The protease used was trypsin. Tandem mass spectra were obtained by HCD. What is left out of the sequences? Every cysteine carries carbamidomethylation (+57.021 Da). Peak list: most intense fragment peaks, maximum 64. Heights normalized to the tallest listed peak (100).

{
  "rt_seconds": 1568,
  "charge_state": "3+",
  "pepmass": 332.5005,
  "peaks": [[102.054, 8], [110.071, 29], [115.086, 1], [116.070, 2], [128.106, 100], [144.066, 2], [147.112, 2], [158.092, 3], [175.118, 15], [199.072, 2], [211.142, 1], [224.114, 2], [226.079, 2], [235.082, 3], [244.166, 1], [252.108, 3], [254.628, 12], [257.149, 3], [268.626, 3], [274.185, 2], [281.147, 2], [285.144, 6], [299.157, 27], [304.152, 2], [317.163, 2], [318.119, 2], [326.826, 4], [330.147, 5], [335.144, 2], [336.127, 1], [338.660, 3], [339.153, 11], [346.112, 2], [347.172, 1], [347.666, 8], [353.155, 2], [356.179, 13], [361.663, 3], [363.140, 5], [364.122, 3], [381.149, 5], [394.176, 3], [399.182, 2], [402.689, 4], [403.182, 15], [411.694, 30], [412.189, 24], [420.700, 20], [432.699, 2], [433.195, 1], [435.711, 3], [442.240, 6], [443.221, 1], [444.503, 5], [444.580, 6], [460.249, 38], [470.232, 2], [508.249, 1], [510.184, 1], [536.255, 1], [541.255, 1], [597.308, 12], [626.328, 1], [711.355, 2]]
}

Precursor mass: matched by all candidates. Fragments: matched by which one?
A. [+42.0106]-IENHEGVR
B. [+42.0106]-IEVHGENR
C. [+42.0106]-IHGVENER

A
Matched b and y ions stand at 11 for A, 5 for B and 2 for C.

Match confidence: near certain, 99%
Assigned peaks: y1 at 175.118, y2 at 274.185, y4 at 460.249, y5 at 597.308, y5(2+) at 299.157, y6 at 711.355, y6(2+) at 356.179, y7(2+) at 420.700, b2 at 285.144, b3 at 399.182, b4(2+) at 268.626, y1-NH3 at 158.092, y4-H2O at 442.240, y4-NH3 at 443.221, y6-H2O(2+) at 347.172, y6-NH3(2+) at 347.666, y7-H2O(2+) at 411.694, y7-NH3(2+) at 412.189, a1 at 128.106, a2 at 257.149, p-NH3(3+) at 326.826, internal-NH-CO at 224.114, internal-NH at 252.108, internal-ENH-H2O at 363.140, internal-ENH at 381.149, imm(E) at 102.054, imm(H) at 110.071